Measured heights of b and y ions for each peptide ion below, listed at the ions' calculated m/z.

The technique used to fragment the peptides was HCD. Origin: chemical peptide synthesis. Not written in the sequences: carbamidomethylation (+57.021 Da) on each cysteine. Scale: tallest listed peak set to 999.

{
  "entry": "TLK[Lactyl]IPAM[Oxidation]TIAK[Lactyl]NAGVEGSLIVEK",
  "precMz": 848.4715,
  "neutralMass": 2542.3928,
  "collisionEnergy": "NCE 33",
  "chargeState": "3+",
  "ms2": [[147.113, 185, "y1"], [215.139, 197, "b2"], [276.155, 142, "y2"], [375.224, 305, "y3"], [415.255, 999, "b3"], [422.236, 58, "b7++"], [472.760, 42, "b8++"], [488.308, 184, "y4"], [528.339, 312, "b4"], [601.392, 66, "y5"], [688.424, 54, "y6"], [696.429, 58, "b6"], [745.445, 288, "y7"], [843.464, 72, "b7"], [874.488, 432, "y8"], [944.512, 90, "b8"], [973.556, 138, "y9"], [1008.538, 37, "y19++"], [1030.578, 665, "y10"], [1057.596, 44, "b9"], [1065.080, 34, "y20++"], [1101.615, 245, "y11"], [1128.633, 78, "b10"], [1215.658, 354, "y12"], [1415.774, 119, "y13"], [1486.811, 179, "y14"]]
}

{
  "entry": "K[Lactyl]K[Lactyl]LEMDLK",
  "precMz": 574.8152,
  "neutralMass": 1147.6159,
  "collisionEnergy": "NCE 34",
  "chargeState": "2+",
  "ms2": [[147.113, 533, "y1"], [260.197, 913, "y2"], [375.224, 185, "y3"], [387.707, 16, "b5++"], [401.239, 767, "b2"], [506.264, 287, "y4"], [514.324, 363, "b3"], [635.307, 293, "y5"], [643.366, 190, "b4"], [748.391, 999, "y6"], [774.407, 56, "b5"], [889.434, 162, "b6"], [948.507, 432, "y7"]]
}

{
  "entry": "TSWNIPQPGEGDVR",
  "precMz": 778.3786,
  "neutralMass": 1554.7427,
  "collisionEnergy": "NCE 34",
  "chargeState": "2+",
  "ms2": [[175.119, 50, "y1"], [189.087, 21, "b2"], [274.187, 202, "y2"], [365.180, 4, "y7++"], [375.166, 27, "b3"], [389.214, 7, "y3"], [446.236, 29, "y4"], [489.209, 98, "b4"], [534.278, 4, "y10++"], [602.293, 62, "b5"], [632.300, 7, "y6"], [729.353, 168, "y7"], [827.405, 5, "b7"], [857.411, 19, "y8"], [954.464, 999, "y9"], [1067.548, 45, "y10"], [1181.591, 56, "y11"], [1367.670, 7, "y12"]]
}

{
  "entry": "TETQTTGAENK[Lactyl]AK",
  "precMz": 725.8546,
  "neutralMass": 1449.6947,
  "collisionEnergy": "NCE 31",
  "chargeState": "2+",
  "ms2": [[147.113, 215, "y1"], [218.150, 82, "y2"], [231.098, 960, "b2"], [332.145, 317, "b3"], [418.266, 108, "y3"], [460.204, 79, "b4"], [496.256, 66, "y9++"], [532.309, 300, "y4"], [561.251, 188, "b5"], [610.810, 106, "y11++"], [675.331, 125, "y12++"], [732.389, 120, "y6"], [789.410, 715, "y7"], [890.458, 953, "y8"], [919.400, 39, "b9"], [991.505, 999, "y9"], [1119.564, 208, "y10"], [1220.612, 309, "y11"], [1233.559, 13, "b11"], [1304.596, 51, "b12"]]
}

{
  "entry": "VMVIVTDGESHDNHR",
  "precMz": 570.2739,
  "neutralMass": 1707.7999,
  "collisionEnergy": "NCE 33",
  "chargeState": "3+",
  "ms2": [[175.119, 596, "y1"], [231.116, 999, "b2"], [312.178, 92, "y2"], [330.185, 267, "b3"], [339.657, 126, "y5++"], [383.173, 127, "y6++"], [426.221, 254, "y3"], [476.205, 429, "y8++"], [533.719, 214, "y9++"], [541.248, 193, "y4"], [584.242, 915, "y10++"], [633.777, 904, "y11++"], [678.307, 177, "y5"], [690.319, 527, "y12++"], [739.853, 161, "y13++"], [765.339, 259, "y6"], [805.373, 57, "y14++"], [894.381, 79, "y7"], [951.403, 295, "y8"], [1066.430, 364, "y9"], [1167.477, 696, "y10"], [1266.546, 321, "y11"]]
}